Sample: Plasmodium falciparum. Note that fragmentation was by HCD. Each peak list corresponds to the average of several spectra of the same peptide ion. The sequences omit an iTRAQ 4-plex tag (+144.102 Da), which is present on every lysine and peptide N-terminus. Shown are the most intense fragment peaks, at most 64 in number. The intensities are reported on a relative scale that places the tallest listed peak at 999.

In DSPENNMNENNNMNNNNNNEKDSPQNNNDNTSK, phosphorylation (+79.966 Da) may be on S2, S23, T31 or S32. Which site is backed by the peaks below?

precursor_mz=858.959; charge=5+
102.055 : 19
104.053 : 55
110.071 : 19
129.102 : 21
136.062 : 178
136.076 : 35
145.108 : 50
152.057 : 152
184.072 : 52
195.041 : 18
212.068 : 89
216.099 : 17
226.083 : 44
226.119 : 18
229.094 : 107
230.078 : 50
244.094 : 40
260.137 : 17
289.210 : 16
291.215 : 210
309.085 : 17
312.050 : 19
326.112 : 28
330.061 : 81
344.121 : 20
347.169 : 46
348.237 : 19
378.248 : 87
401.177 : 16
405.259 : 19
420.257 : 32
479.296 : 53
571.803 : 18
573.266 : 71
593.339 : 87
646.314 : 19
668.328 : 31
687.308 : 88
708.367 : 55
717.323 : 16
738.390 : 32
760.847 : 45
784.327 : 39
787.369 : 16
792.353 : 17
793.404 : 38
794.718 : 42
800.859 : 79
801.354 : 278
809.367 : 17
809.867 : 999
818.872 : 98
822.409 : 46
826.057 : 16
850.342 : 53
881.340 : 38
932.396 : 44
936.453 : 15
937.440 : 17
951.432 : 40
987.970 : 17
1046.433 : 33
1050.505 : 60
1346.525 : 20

Checked against y4 at 593.339, y5 at 708.367 and y8 at 1050.505: S23 fits, no fit for T31. Evidence: y2 at 378.248, y4 at 593.339 and y8 at 1050.505. Fits S23. Does not fit S32. Placement on S23 fits b4 at 573.266, b5 at 687.308 and b6 at 801.354; placement on S2 does not. The modification resides on S23; written in full, DSPENNMNENNNMNNNNNNEKDS[Phospho]PQNNNDNTSK.

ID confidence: 0.99
Annotated peaks: imm(E) 102.055; imm(M) 104.053; tag ion 145.108; b1 260.137; y1 291.215; int NND 344.121; b2 347.169; y2 378.248; y3 479.296; b4 573.266; y4 593.339; b5 687.308; y5 708.367; b6-NH3 784.327; b6 801.354; y6 822.409; b7 932.396; y7 936.453; y15-H3PO4++ 987.970; b8 1046.433; y8 1050.505